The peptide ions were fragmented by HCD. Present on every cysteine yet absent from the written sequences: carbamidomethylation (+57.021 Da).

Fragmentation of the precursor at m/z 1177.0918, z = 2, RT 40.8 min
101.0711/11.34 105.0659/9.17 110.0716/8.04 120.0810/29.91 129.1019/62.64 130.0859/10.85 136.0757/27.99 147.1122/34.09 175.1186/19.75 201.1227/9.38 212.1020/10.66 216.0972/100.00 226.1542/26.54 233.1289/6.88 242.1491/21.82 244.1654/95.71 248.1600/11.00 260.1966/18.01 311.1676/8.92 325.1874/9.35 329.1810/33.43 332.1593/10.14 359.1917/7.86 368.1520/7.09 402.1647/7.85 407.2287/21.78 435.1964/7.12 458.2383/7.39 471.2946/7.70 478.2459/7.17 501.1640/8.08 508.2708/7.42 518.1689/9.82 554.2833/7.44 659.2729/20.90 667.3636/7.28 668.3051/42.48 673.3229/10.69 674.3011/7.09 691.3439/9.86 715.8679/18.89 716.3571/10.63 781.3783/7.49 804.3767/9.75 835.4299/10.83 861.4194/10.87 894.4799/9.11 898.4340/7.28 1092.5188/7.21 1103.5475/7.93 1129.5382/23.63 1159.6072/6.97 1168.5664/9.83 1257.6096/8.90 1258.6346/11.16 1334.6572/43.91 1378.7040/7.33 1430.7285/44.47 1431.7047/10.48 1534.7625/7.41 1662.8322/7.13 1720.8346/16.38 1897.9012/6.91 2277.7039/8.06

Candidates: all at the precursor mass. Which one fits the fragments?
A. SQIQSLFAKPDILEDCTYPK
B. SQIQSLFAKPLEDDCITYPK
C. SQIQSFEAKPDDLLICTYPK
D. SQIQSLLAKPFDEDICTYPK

C - SQIQSFEAKPDDLLICTYPK. b and y ions matched in the spectrum: 7 for A, 7 for B, 12 for C and 8 for D.

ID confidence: 0.99
Peak identities: 101.0711 imm(Q) | 120.0810 imm(F) | 129.1019 y1-H2O | 130.0859 y1-NH3 | 136.0757 imm(Y) | 147.1122 y1 | 216.0972 b2 | 226.1542 y2-H2O | 242.1491 QI internal | 244.1654 y2 | 311.1676 b3-H2O | 329.1810 b3 | 407.2287 y3 | 508.2708 y4 | 554.2833 PDDLL internal | 667.3636 PDDLLI internal | 668.3051 y5 | 673.3229 b6-H2O | 674.3011 b6-NH3 | 691.3439 b6 | 781.3783 y6 | 894.4799 y7 | 1168.5664 parent-NH3²⁺ | 1334.6572 y11 | 1662.8322 y14